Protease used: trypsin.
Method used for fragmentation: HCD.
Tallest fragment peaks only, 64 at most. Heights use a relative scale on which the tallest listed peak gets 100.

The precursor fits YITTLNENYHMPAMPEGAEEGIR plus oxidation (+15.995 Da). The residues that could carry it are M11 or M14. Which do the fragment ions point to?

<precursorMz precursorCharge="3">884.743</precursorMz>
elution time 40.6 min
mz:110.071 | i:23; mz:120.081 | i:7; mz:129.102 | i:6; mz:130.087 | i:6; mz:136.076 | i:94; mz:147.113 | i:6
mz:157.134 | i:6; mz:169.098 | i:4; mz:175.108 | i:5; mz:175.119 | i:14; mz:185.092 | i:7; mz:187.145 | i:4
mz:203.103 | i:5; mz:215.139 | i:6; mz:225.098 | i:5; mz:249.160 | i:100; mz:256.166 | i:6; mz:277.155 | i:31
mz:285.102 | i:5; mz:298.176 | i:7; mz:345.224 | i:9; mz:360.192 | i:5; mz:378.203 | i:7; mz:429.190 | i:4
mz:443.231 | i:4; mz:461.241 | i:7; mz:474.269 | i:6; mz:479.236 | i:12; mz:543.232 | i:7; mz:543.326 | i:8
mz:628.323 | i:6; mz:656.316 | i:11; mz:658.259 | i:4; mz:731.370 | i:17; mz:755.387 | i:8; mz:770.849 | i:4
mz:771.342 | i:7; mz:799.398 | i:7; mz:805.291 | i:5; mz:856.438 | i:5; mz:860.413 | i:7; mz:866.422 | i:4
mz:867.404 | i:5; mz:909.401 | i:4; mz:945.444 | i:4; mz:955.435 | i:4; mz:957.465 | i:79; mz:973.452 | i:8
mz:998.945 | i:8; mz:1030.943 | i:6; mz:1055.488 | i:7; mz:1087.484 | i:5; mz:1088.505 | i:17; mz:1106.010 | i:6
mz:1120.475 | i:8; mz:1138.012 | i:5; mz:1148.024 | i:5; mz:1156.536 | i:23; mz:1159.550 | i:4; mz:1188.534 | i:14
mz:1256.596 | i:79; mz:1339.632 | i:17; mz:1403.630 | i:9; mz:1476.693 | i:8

Modification site M11, peptide YITTLNENYHM(ox)PAMPEGAEEGIR. The signal assigned to y10+ at 1088.505, y11+ at 1159.550 and y12+ at 1256.596 is compatible with M11 and not with M14.

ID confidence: 99%
Identified fragments: immonium H = 110.071 | immonium Y = 136.076 | int(PA) = 169.098 | int(TT-CO) = 175.108 | y1+ = 175.119 | int(TT-H2O) = 185.092 | int(IT-CO) = 187.145 | int(TT) = 203.103 | int(IT) = 215.139 | a2+ = 249.160 | b2+ = 277.155 | int(HM(ox)) = 285.102 | y3+ = 345.224 | b3-H2O+ = 360.192 | b3+ = 378.203 | b4-H2O+ = 461.241 | y4+ = 474.269 | y9++ = 479.236 | y7+ = 731.370 | y14++ = 770.849 | y8+ = 860.413 | y16++ = 909.401 | y9+ = 957.465 | y18-CH4SO++ = 998.945 | y18++ = 1030.943 | y19-CH4SO++ = 1055.488 | y19++ = 1087.484 | y10+ = 1088.505 | y20-CH4SO++ = 1106.010 | y20++ = 1138.012 | y21-CH4SO++ = 1156.536 | y11+ = 1159.550 | y21++ = 1188.534 | y12+ = 1256.596 | y13-CH4SO+ = 1339.632 | y13+ = 1403.630 | y14-CH4SO+ = 1476.693